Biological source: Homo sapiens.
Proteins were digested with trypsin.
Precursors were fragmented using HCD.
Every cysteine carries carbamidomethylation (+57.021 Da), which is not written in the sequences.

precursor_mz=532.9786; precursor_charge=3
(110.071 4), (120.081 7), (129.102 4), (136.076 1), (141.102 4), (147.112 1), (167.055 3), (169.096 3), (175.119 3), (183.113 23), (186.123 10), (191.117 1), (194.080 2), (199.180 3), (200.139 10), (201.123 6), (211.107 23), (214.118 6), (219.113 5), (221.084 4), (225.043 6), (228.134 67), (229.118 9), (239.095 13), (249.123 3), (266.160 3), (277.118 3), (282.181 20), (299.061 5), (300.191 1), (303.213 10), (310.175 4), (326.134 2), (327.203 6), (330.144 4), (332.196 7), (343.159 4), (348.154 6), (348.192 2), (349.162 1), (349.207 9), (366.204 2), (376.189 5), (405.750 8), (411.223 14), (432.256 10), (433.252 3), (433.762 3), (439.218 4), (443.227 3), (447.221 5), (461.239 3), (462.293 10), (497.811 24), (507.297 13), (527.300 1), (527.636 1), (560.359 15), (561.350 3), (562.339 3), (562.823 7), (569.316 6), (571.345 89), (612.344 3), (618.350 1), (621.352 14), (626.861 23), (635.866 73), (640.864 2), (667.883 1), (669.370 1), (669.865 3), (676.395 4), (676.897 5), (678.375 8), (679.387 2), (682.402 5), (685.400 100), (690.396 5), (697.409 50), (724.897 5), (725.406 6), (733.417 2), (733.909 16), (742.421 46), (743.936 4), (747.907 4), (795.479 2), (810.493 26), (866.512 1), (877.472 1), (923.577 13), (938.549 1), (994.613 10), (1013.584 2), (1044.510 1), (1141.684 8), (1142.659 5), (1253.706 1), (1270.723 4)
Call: LNVEFALIHKERK (confidence 0.99)
Chemical formula: C73H121N21O19
Theoretical neutral mass: 1595.9148 Da
Cleavages seen: 11 of 12
Taxon: Homo sapiens
Observed mass: 1595.914 Da
Residues whose order the peaks leave open: H9-K10
Annotation: 110.071 (H immonium), 120.081 (F immonium), 129.102 (y1-H2O), 147.112 (y1), 186.123 (int(NV-CO)), 191.117 (int(FA-CO)), 200.139 (a2), 201.123 (int(VE-CO)), 211.107 (b2-NH3), 214.118 (int(NV)), 219.113 (int(FA)), 228.134 (b2), 229.118 (int(VE)), 249.123 (int(EF-CO)), 266.160 (int(HK)), 277.118 (int(EF)), 303.213 (y2), 310.175 (b3-NH3), 327.203 (b3), 330.144 (int(EFA-H2O)), 332.196 (int(FAL)), 343.159 (int(NVE)), 348.154 (int(EFA)), 349.207 (y5++), 376.189 (int(VEF)), 405.750 (y6++), 432.256 (y3), 439.218 (b4-NH3), 447.221 (int(VEFA)), 461.239 (int(EFAL)), 462.293 (y7++), 497.811 (y8++), 527.300 (precursor-NH3+++), 527.636 (precursor-NH3+++ isotope), 562.339 (y9-H2O++), 571.345 (y9++), 626.861 (y10-H2O++), 635.866 (y10++), 676.395 (y11-H2O++), 676.897 (y11-H2O++ isotope), 685.400 (y11++), 697.409 (y5), 733.417 (y12-H2O++), 733.909 (y12-NH3++), 742.421 (y12++), 810.493 (y6), 923.577 (y7), 994.613 (y8), 1141.684 (y9), 1253.706 (y10-NH3), 1270.723 (y10)